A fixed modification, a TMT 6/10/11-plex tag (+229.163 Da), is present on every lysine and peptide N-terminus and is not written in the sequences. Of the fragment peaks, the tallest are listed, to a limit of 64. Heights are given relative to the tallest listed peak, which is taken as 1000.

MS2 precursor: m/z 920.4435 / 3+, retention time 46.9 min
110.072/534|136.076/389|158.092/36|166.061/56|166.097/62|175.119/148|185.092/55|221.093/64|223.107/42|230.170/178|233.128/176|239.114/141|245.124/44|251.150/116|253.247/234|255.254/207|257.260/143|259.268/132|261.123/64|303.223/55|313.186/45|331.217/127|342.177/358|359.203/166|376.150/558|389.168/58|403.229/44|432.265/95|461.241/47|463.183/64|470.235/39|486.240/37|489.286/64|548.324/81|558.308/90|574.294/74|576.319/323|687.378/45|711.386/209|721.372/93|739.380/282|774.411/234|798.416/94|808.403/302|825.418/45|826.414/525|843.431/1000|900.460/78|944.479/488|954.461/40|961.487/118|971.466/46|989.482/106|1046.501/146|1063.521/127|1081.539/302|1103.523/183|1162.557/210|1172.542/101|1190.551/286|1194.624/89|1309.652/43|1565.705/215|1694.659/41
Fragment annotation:
- 175.119: y1 +R
- 359.203: y3 +PS
- 574.294: y5 +SQ
- 687.378: y6 +L
- 774.411: y7 +S
- 843.431: y8 +S[Dehydrated]
- 944.479: y9 +T
- 1081.539: y10 +H
- 1194.624: y11 +I
- 1309.652: y12 +D
- 331.217: b1 +T
- 432.265: b2 +T
- 489.286: b3 +G
- 576.319: b4 +S
- 739.380: b5 +Y
- 826.414: b6 +S
- 989.482: b7 +Y
- 1046.501: b8 +G
- 1103.523: b9 +G
- 1190.551: b10 +S
- 1565.705: b13 +PYD
- 158.092: y1-NH3
- 245.124: y2-NH3
- 342.177: y3-NH3
- 470.235: y4-NH3
- 825.418: y8-H2O
- 1063.521: y10-H2O
- 558.308: b4-H2O
- 721.372: b5-H2O
- 808.403: b6-H2O
- 971.466: b7-H2O
- 1172.542: b10-H2O
- 303.223: a1
- 548.324: a4
- 711.386: a5
- 798.416: a6
- 961.487: a7
- 1162.557: a10
- 185.092: int. SP
- 221.093: int. YG
- 233.128: int. PY-CO
- 239.114: int. HT
- 251.150: int. IH
- 261.123: int. PY
- 376.150: int. PYD
- 463.183: int. SPYD
- 110.072: imm. H
- 136.076: imm. Y
- 230.170: intact tag
Sequence: TTGSYSYGGSPYDIHTS[Dehydrated]SLSQPSR (confidence 85%)
Mods: dehydration on S17; Monoisotopic mass: 2758.3037 Da; Error: +1.8 ppm; Cleavages seen: 20 of 23; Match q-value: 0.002; Species: Pisum sativum; Measured neutral mass: 2758.309 Da

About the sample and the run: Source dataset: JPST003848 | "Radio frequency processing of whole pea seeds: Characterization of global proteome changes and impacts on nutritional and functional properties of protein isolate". This sample is of Lathyrus oleraceus subsp. oleraceus origin. Enzyme: trypsin. Tandem mass spectra were obtained on Q Exactive.